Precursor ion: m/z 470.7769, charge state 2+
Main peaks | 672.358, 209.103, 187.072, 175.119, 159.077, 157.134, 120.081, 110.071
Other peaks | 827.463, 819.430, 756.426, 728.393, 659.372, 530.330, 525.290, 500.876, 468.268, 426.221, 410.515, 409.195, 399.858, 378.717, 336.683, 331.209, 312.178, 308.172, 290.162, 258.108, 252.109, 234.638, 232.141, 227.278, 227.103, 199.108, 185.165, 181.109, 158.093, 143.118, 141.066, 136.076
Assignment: AIPELLER (98%)
Mods: none
Chemical formula: C42H73N11O13
Calculated mass: 939.5389 Da
Precursor mass error: +0.3 ppm
Matched intensity: 16%
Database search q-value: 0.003
Precursor neutral mass: 939.539 Da
Cleavage: one end was not made by the enzyme
Order not fixed by the main ion series: A1-I2, L5-E7
Fragment ions: 175.119 -> y1; 530.330 -> y4; 659.372 -> y5; 756.426 -> y6; 378.717 -> y6^2; 158.093 -> y1-NH3; 157.134 -> a2

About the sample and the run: Cleavage enzyme: trypsin. The experiment used HCD for fragmentation.